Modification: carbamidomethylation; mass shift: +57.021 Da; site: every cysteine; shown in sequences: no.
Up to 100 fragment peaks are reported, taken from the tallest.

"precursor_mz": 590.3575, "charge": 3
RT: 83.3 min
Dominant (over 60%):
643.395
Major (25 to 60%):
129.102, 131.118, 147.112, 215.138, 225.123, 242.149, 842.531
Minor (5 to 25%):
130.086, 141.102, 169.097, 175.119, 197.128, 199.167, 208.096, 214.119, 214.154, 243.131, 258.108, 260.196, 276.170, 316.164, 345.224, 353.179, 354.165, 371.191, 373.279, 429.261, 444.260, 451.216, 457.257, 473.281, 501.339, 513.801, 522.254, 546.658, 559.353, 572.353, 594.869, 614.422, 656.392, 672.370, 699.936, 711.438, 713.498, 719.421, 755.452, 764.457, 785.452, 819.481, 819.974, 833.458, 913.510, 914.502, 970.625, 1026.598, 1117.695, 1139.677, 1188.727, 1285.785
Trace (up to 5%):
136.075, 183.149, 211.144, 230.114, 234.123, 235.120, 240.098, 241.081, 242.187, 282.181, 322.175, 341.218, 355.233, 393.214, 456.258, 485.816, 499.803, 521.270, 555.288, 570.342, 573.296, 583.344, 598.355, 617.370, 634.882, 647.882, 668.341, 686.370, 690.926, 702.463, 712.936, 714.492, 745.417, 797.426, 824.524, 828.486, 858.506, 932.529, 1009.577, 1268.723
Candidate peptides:
1. LQELPAFKEVLQLIK, 0.99
PTMs: none
Matched intensity: 65%
Cleavages seen: 13 of 14
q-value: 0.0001
Stretches of unproven order: E9-V10
Fragment annotation: y1-H2O = 129.102 | y1-NH3 = 130.086 | internal PA-CO = 141.102 | y1 = 147.112 | internal PA = 169.097 | internal LP-CO = 183.149 | internal LP = 211.144 | a2 = 214.154 | internal EL-CO = 215.138 | b2-NH3 = 225.123 | internal QE-CO = 230.114 | internal QE-H2O = 240.098 | b2 = 242.149 | y2-H2O = 242.187 | internal EL = 243.131 | internal QE = 258.108 | y2 = 260.196 | internal FK = 276.170 | internal LPA = 282.181 | internal PAF = 316.164 | internal VLQ = 341.218 | b3-H2O = 353.179 | b3-NH3 = 354.165 | internal LQL = 355.233 | b3 = 371.191 | y3 = 373.279 | internal PAFK = 444.260 | y8++ = 485.816 | y4 = 501.339 | y9++ = 559.353 | y10++ = 594.869 | y5 = 614.422 | y11-NH3++ = 634.882 | y11++ = 643.395 | internal PAFKEV = 672.370 | y12-H2O++ = 690.926 | y12++ = 699.936 | y13++ = 764.457 | y14-H2O++ = 819.481 | y14-NH3++ = 819.974 | y7-H2O = 824.524 | y14++ = 828.486 | y7 = 842.531 | y8 = 970.625 | y9 = 1117.695 | y10 = 1188.727 | b11 = 1268.723 | y11 = 1285.785

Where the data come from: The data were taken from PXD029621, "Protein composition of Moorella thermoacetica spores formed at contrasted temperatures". Sample organism: Moorella thermoacetica ATCC 39073. Spores lysed by bead beating, proteins given a short SDS-PAGE migration and in-gel trypsin digestion; nanoLC C18 75-min gradient on a Q Exactive Plus, data-dependent HCD, label-free spectral counting. Experimental condition: strain: ATCC 39073; material: spores; treatment: sporulation at 55 °C; medium: meat liver agar; extract: total spore protein extract. Enzyme: trypsin. For these measurements the instrument was Exactive Plus and fragmentation was done by HCD.